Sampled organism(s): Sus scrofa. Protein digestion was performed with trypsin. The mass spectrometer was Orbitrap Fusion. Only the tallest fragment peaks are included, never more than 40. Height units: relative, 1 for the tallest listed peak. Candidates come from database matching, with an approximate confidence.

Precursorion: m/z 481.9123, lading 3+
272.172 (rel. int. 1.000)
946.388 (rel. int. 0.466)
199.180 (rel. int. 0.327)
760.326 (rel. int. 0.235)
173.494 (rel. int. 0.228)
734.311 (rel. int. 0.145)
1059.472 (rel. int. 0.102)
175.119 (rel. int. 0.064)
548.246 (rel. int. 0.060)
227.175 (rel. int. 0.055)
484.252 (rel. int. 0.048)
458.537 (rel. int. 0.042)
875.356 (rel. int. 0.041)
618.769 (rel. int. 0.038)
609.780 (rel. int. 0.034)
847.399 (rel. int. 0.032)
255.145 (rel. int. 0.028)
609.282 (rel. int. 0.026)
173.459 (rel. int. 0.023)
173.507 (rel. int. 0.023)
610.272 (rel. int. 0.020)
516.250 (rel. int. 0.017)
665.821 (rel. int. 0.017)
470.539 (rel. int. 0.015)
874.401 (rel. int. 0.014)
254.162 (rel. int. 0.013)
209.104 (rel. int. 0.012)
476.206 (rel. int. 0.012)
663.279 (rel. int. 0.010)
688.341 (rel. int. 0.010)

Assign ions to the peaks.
{"y1+ +R": 175.119, "y2+ +P": 272.172, "y4+ +PD": 484.252, "y8++": 516.250, "y10++ +AD": 609.282, "y11++ +I": 665.821, "b2+ +LI": 227.175, "y2-H2O+": 254.162, "y2-NH3+": 255.145, "a2+": 199.180, "DFRE internal": 548.246, "y10++ M+1": 609.780}

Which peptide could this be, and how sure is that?
* LIADFREDPDPR (0.99)

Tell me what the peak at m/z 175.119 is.
m/z 175.119 corresponds to y1+, i.e. the last residue (R), charge 1+.

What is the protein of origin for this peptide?
Aspartate aminotransferase, cytoplasmic (GOT1, P00503), residues 21 to 32; number of other genes with the same peptide: 1.

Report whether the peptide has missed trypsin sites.
1 altogether: after R6.